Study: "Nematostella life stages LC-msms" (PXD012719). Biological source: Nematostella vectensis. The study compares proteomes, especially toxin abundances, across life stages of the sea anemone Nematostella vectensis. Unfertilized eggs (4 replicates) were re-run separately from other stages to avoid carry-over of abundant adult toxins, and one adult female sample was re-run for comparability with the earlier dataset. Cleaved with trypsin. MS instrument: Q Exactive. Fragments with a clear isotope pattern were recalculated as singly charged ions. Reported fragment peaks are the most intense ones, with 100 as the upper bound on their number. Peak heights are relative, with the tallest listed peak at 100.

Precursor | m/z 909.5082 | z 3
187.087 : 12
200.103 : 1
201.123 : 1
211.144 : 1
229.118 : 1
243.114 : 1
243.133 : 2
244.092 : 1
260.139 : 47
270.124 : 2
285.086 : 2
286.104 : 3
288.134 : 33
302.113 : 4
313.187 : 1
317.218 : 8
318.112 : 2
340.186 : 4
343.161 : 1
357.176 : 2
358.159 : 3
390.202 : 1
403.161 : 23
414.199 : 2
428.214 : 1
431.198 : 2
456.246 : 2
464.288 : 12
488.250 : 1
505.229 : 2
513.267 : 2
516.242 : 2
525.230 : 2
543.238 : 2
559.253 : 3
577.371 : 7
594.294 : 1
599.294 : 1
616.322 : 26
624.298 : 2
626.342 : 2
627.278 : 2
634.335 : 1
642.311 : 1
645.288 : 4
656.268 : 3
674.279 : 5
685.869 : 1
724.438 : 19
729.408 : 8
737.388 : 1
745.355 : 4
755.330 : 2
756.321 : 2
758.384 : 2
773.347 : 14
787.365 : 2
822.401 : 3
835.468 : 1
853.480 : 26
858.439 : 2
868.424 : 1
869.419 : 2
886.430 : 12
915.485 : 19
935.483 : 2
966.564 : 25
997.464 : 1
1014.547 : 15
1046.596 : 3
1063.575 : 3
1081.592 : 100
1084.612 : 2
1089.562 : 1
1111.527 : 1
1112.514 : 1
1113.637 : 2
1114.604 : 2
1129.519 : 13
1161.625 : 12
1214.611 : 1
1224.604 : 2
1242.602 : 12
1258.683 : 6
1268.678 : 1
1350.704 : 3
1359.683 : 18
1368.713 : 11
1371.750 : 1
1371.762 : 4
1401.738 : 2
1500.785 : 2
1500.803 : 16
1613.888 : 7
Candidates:
1. AQLVVIAHDVDPIEIVVWLPALC[+57.0215]R (0.99)
PTMs: carbamidomethylation on C23
Molecular formula: C126H204N32O33S
Calculated mass: 2725.4989 Da
Intensity explained: 27%
Bond coverage: 13 of 23
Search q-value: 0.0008
Source protein: 60S ribosomal protein L7a (NEMVEDRAFT_v1g236492, A7RN14)
Species: Nematostella vectensis
Peak assignments:
ion	m/z
y4++	260.14
y5	616.32
y6	729.41
y7	915.49
y8	1014.55
b2	200.10
b3	313.19
b10	1046.60
b11	1161.63
b12	1258.68
b13	1371.76
b14	1500.80
b15	1613.89
y5-NH3	599.29
int. PIE	340.19